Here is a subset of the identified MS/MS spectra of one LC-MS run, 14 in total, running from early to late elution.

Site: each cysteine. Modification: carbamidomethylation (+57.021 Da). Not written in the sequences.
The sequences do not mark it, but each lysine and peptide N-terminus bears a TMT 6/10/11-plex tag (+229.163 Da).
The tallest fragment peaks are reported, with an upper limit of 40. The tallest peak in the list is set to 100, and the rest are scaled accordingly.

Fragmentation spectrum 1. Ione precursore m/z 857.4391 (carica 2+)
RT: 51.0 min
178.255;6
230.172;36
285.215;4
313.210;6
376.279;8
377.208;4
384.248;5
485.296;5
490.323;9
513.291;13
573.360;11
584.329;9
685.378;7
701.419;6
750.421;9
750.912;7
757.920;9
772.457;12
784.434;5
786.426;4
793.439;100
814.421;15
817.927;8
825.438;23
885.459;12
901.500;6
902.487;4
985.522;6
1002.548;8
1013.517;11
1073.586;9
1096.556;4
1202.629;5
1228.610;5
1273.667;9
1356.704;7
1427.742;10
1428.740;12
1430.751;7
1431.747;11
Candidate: M[Oxidation]AEATEAQM[Oxidation]NK
Match confidence: 0.90
Chemical formula: C64[13C]8H122N16[15N]2O25S2; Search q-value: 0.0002; Source protein: ABC transporter related (Dhaf_3134, B8G096)
Fragment ions: 230.172 (whole tag), 376.279 (y1), 377.208 (b1), 384.248 (b2-CH4SO), 490.323 (y2), 701.419 (y4-CH4SO), 772.457 (y5-CH4SO), 901.500 (y6-CH4SO), 1002.548 (y7-CH4SO), 1073.586 (y8-CH4SO), 1202.629 (y9-CH4SO), 1273.667 (y10-CH4SO)

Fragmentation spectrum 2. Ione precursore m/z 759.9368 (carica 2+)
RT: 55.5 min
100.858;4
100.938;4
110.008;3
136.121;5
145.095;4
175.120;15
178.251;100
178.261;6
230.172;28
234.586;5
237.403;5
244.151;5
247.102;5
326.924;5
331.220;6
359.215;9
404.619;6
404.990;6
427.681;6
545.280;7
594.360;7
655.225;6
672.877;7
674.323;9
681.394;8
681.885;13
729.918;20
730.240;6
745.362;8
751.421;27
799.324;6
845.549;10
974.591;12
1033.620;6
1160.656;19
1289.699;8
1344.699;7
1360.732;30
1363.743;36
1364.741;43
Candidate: EGEEALKER
Match confidence: 0.98
Chemical formula: C59[13C]8H113N15[15N]2O22; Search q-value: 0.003; Source protein: nitrite reductase (cytochrome; ammonia-forming) (Dhaf_4234, B8FUH1)
Fragment ions: 175.120 (y1), 230.172 (whole tag), 331.220 (a1), 359.215 (b1), 545.280 (b3), 672.877 (b8++), 674.323 (b4), 745.362 (b5), 751.421 (parent-NH3++), 845.549 (y5), 974.591 (y6), 1160.656 (y8)

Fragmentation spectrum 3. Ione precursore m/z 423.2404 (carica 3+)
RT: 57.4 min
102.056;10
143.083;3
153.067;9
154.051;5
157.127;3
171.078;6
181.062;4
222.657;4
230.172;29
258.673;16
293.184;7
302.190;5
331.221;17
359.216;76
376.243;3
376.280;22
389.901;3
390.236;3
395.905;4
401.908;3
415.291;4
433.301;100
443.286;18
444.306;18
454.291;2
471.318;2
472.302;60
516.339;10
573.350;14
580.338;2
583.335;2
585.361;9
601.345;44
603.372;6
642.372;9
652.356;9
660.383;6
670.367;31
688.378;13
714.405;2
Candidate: EIESM[Oxidation]GK
Match confidence: 0.99
Chemical formula: C48[13C]8H96N10[15N]2O18S; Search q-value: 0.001; Source protein: Phosphoglycerate kinase (pgk, B8FXW2)
Fragment ions: 102.056 (imm. E), 230.172 (whole tag), 331.221 (a1), 359.216 (b1), 376.280 (y1), 401.908 (parent-CH4SO+++), 415.291 (y2-H2O), 433.301 (y2), 444.306 (a2), 454.291 (b2-H2O), 472.302 (b2), 516.339 (y3-CH4SO), 573.350 (a3), 580.338 (y3), 583.335 (b3-H2O), 601.345 (b3), 603.372 (y4-CH4SO), 660.383 (a4), 670.367 (b4-H2O), 688.378 (b4)

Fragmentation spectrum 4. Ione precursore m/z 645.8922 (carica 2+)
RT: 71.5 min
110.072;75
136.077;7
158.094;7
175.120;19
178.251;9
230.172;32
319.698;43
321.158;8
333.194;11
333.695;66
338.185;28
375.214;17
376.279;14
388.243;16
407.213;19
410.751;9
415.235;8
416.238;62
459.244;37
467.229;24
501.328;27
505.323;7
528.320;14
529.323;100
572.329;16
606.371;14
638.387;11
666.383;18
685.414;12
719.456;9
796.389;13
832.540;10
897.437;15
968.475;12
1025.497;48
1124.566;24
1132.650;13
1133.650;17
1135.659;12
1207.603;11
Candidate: NDIITEK
Match confidence: 0.90
Chemical formula: C51[13C]8H101N11[15N]2O18; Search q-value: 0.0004; Source protein: Uncharacterized protein (Dhaf_2923, B8FYM3)
Fragment ions: 230.172 (whole tag), 376.279 (y1), 459.244 (b2), 505.323 (y2), 572.329 (b3), 606.371 (y3), 685.414 (b4), 719.456 (y4), 832.540 (y5)

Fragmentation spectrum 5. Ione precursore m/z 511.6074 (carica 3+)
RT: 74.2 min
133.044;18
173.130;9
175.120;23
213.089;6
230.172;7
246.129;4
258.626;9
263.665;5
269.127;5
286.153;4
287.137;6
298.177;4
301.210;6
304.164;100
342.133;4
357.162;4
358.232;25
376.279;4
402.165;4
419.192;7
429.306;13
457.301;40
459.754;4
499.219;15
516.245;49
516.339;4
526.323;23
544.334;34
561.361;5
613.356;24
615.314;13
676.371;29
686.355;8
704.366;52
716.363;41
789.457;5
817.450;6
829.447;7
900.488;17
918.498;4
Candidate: AGVSCITVPDER
Match confidence: 0.99
Chemical formula: C61[13C]4H110N17[15N]O22S; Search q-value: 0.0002; Source protein: D-amino-acid transaminase (Dhaf_4429, B8FVN2)
Fragment ions: 133.044 (imm. C(cam)), 175.120 (y1), 213.089 (int(PD)), 230.172 (whole tag), 258.626 (y4++), 286.153 (y2-H2O), 287.137 (y2-NH3), 298.177 (int(TVP)), 301.210 (b1), 304.164 (y2), 342.133 (int(PDE)), 358.232 (b2), 402.165 (y3-NH3), 419.192 (y3), 429.306 (a3), 457.301 (b3), 499.219 (y4-NH3), 516.245 (y4), 516.339 (a4), 526.323 (b4-H2O), 544.334 (b4), 615.314 (y5), 676.371 (a5), 686.355 (b5-H2O), 704.366 (b5), 716.363 (y6), 789.457 (a6), 817.450 (b6), 829.447 (y7), 900.488 (b7-H2O), 918.498 (b7)

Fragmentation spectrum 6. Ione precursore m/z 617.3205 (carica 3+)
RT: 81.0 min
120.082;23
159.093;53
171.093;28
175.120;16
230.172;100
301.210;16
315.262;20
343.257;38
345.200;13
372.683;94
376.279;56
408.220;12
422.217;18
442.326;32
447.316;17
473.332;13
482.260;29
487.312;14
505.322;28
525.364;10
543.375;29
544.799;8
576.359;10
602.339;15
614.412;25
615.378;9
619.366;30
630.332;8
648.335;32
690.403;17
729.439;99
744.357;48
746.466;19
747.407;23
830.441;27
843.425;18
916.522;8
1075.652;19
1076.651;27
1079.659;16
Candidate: DHFDVIM[Oxidation]VGSETVR
Match confidence: 0.99
Chemical formula: C77[13C]4H129N20[15N]O26S; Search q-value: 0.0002; Source protein: Riboflavin biosynthesis protein RibD (Dhaf_2808, B8FXB3)
Fragment ions: 120.082 (imm. F), 175.120 (y1), 230.172 (whole tag), 345.200 (b1), 372.683 (b4++), 422.217 (b5++), 482.260 (b2), 544.799 (y10-H2O++), 630.332 (y6-H2O), 648.335 (y6), 744.357 (b4), 747.407 (y7), 830.441 (y8-CH4SO), 843.425 (b5)

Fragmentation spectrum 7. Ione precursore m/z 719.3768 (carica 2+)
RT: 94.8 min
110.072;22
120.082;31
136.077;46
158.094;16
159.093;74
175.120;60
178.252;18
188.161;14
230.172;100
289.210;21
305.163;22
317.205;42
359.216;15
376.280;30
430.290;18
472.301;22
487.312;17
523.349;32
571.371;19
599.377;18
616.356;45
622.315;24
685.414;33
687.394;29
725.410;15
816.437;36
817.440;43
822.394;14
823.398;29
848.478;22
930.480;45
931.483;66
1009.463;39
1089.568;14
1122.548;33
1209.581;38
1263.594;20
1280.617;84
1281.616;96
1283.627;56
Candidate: SLGEAENWFR
Match confidence: 0.99
Chemical formula: C62[13C]4H97N16[15N]O19; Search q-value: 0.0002; Source protein: Pantothenate synthetase (panC, B8FZE0)
Fragment ions: 120.082 (imm. F), 158.094 (y1-NH3), 159.093 (imm. W), 175.120 (y1), 230.172 (whole tag), 289.210 (a1), 305.163 (y2-NH3), 317.205 (b1), 430.290 (b2), 487.312 (b3), 616.356 (b4), 622.315 (y4), 687.394 (b5), 816.437 (b6), 822.394 (y6), 930.480 (b7)

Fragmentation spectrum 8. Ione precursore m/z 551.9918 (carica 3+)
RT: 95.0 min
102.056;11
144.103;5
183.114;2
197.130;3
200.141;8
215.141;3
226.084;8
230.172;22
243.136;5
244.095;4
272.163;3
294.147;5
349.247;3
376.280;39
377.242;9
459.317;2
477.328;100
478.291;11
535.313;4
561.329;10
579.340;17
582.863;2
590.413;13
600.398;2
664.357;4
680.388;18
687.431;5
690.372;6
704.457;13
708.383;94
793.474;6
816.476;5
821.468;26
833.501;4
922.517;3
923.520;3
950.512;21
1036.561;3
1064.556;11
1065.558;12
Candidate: FTTEIENITK
Match confidence: 0.99
Chemical formula: C69[13C]8H126N14[15N]2O23; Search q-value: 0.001; Source protein: Methyl-accepting chemotaxis sensory transducer (Dhaf_0283, B8G0T2)
Fragment ions: 102.056 (imm. E), 197.130 (int(IT-H2O)), 215.141 (int(IT)), 226.084 (int(EN-H2O)), 230.172 (whole tag), 243.136 (int(EI)), 244.095 (int(EN)), 349.247 (a1), 376.280 (y1), 377.242 (b1), 459.317 (y2-H2O), 477.328 (y2), 478.291 (b2), 561.329 (b3-H2O), 579.340 (b3), 590.413 (y3), 680.388 (a4), 687.431 (y4-NH3), 690.372 (b4-H2O), 704.457 (y4), 708.383 (b4), 793.474 (a5), 816.476 (y5-NH3), 821.468 (b5), 833.501 (y5), 922.517 (a6), 923.520 (a6 iso1), 950.512 (b6), 1036.561 (a7), 1064.556 (b7), 1065.558 (b7 iso1)

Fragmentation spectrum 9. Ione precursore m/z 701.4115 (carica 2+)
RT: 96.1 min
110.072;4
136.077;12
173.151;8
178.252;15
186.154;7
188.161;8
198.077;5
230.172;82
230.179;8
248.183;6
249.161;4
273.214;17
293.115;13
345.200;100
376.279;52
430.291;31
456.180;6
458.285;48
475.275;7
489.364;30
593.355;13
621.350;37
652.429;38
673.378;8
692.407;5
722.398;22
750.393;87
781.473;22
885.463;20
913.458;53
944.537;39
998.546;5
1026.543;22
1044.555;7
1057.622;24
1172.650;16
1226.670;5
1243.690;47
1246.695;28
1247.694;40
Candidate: DIYEYLK
Match confidence: 0.99
Chemical formula: C61[13C]8H106N10[15N]2O18; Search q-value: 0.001; Source protein: FAD-dependent protein C-terminal domain-containing protein (Dhaf_1155, B8G0Z9)
Fragment ions: 136.077 (imm. Y), 230.172 (whole tag), 293.115 (int(YE)), 345.200 (b1), 376.279 (y1), 430.291 (a2), 456.180 (int(YEY)), 458.285 (b2), 489.364 (y2), 593.355 (a3), 621.350 (b3), 652.429 (y3), 692.407 (parent-H2O++), 722.398 (a4), 750.393 (b4), 781.473 (y4), 885.463 (a5), 913.458 (b5), 944.537 (y5), 998.546 (a6), 1026.543 (b6), 1057.622 (y6)

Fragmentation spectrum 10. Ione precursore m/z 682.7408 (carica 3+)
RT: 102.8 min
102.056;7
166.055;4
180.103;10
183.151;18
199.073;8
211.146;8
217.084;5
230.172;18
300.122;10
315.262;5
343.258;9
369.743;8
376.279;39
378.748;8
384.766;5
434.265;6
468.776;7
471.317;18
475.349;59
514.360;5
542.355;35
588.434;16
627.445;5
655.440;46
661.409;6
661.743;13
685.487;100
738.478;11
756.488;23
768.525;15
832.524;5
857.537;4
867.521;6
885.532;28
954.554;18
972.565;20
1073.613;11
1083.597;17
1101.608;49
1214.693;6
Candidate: IQALTESEIM[Oxidation]PIVK
Match confidence: 0.99
Chemical formula: C86[13C]8H162N18[15N]2O27S; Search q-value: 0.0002; Source protein: Alanine racemase (Dhaf_1342, B8G280)
Fragment ions: 102.056 (imm. E), 183.151 (int(PI-CO)), 199.073 (int(ES-H2O)), 211.146 (int(PI)), 217.084 (int(ES)), 230.172 (whole tag), 315.262 (a1), 343.258 (b1), 376.279 (y1), 471.317 (b2), 475.349 (y2), 514.360 (a3), 542.355 (b3), 588.434 (y3), 627.445 (a4), 655.440 (b4), 661.409 (parent-CH4SO+++), 661.743 (parent-CH4SO+++ iso1), 685.487 (y4), 738.478 (b5-H2O), 756.488 (b5), 768.525 (y5-CH4SO), 832.524 (y5), 857.537 (a6), 867.521 (b6-H2O), 885.532 (b6), 954.554 (b7-H2O), 972.565 (b7), 1073.613 (a8), 1083.597 (b8-H2O), 1101.608 (b8), 1214.693 (b9)

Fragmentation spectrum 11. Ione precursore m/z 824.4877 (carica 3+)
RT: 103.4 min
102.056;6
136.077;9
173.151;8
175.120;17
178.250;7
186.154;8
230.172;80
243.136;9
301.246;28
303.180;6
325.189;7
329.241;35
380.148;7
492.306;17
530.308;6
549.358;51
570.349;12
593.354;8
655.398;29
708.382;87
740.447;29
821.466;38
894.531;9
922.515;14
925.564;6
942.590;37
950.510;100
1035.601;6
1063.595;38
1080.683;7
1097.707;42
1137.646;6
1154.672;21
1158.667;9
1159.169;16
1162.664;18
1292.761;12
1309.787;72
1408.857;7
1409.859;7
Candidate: VYTDLELVPDKPINIGAR
Match confidence: 0.99
Chemical formula: C107[13C]8H189N25[15N]2O32; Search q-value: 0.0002; Source protein: Reductive dehalogenase (Dhaf_0696, B8FVX4)
Fragment ions: 102.056 (imm. E), 136.077 (imm. Y), 175.120 (y1), 230.172 (whole tag), 243.136 (int(LE)), 301.246 (a1), 303.180 (y3), 325.189 (int(PIN)), 329.241 (b1), 380.148 (int(YTD)), 492.306 (b2), 530.308 (y5), 549.358 (y8++), 570.349 (int(PDK)), 593.354 (b3), 655.398 (y10++), 708.382 (b4), 740.447 (y7), 821.466 (b5), 894.531 (int(PDKPIN)), 922.515 (a6), 950.510 (b6), 1035.601 (a7), 1063.595 (b7), 1080.683 (y8-NH3), 1097.707 (y8), 1162.664 (b8), 1292.761 (y10-NH3), 1309.787 (y10), 1408.857 (y11), 1409.859 (y11 iso1)

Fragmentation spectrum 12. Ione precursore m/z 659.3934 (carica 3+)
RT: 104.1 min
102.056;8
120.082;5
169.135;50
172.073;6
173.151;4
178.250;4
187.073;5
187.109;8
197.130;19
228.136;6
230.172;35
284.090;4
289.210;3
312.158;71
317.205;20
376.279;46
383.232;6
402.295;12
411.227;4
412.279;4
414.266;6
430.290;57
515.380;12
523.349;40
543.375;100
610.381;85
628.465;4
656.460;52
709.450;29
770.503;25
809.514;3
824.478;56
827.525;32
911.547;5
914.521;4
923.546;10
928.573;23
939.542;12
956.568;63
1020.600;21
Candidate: SIIINGEPVDVSFK
Match confidence: 0.99
Chemical formula: C85[13C]8H152N18[15N]2O26; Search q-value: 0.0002; Source protein: LPXTG-motif cell wall anchor domain protein (Dhaf_4303, B8FUN8)
Fragment ions: 102.056 (imm. E), 120.082 (imm. F), 169.135 (int(PV-CO)), 172.073 (int(NG)), 187.073 (int(GE)), 187.109 (int(VS)), 197.130 (int(PV)), 228.136 (int(IN)), 230.172 (whole tag), 289.210 (a1), 312.158 (int(PVD)), 317.205 (b1), 376.279 (y1), 402.295 (a2), 411.227 (int(PVDV)), 412.279 (b2-H2O), 430.290 (b2), 515.380 (a3), 523.349 (y2), 543.375 (b3), 610.381 (y3), 628.465 (a4), 656.460 (b4), 709.450 (y4), 770.503 (b5), 809.514 (b6-H2O), 824.478 (y5), 827.525 (b6), 923.546 (y6), 928.573 (a7), 939.542 (b7-NH3), 956.568 (b7), 1020.600 (y7)

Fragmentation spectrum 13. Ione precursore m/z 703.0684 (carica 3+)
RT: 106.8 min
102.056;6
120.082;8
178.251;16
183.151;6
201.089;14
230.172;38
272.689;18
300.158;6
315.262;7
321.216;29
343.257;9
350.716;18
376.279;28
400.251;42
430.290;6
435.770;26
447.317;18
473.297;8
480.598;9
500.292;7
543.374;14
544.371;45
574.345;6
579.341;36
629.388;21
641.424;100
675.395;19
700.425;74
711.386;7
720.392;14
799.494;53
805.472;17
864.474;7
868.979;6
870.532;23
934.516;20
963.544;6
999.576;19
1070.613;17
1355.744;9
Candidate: TVIFDEPLVGLDPHGIR
Match confidence: 0.90
Chemical formula: C94[13C]4H156N23[15N]O27; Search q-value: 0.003; Source protein: ABC transporter related (Dhaf_3333, B8G2K1)
Fragment ions: 102.056 (imm. E), 120.082 (imm. F), 230.172 (whole tag), 430.290 (b2), 543.374 (b3), 579.341 (y5), 805.472 (b5), 864.474 (y8), 934.516 (b6), 963.544 (y9)
Another precursor seems to contribute: ITNAAVAEALDGLPPAK, charge 3, m/z 703.75; its peaks: 376.279 (y1), 447.317 (y2), 544.371 (y3), 629.388 (b4), 641.424 (y4), 700.425 (b5), 799.494 (b6), 870.532 (b7), 999.576 (b8), 1070.613 (b9), 1355.744 (b12)

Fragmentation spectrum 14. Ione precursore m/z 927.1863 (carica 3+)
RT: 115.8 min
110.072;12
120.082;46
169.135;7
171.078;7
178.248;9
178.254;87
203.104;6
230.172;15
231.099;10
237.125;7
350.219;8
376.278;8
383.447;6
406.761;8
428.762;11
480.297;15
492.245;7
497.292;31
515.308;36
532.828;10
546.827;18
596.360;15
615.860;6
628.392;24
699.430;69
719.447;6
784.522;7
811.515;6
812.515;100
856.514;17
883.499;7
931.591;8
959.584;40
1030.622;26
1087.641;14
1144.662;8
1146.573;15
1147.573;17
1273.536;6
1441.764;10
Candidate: RDLLEHVVFPVVPSELLDESTR
Match confidence: 0.90
Chemical formula: C122[13C]4H204N31[15N]O38; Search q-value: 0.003; Source protein: S-adenosylmethionine synthase (metK, B8FSB9)
Fragment ions: 110.072 (imm. H), 120.082 (imm. F), 230.172 (whole tag), 428.762 (b5++), 492.245 (y4), 497.292 (b6++), 546.827 (b7++), 596.360 (b8++), 856.514 (b5), 1144.662 (b18++), 1146.573 (y10), 1147.573 (y10 iso1), 1441.764 (y13)

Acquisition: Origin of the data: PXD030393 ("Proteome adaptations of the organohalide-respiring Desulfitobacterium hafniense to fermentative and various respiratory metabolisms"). The sample originates from Desulfitobacterium hafniense DCB-2. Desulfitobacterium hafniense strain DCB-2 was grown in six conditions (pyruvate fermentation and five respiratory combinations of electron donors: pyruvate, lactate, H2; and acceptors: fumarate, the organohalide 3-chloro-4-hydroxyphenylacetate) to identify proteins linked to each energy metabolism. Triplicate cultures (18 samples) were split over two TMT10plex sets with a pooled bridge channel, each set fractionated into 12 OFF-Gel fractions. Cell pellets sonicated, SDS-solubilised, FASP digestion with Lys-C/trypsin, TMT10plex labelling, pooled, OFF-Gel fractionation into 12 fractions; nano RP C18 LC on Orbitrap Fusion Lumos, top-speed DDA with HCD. Sample details: strain: DCB-2; material: cells; extract: OFF-Gel peptide fraction; fraction: 02. Peptides were generated by digestion with trypsin. Spectra from Orbitrap Fusion Lumos, fragmentation method HCD.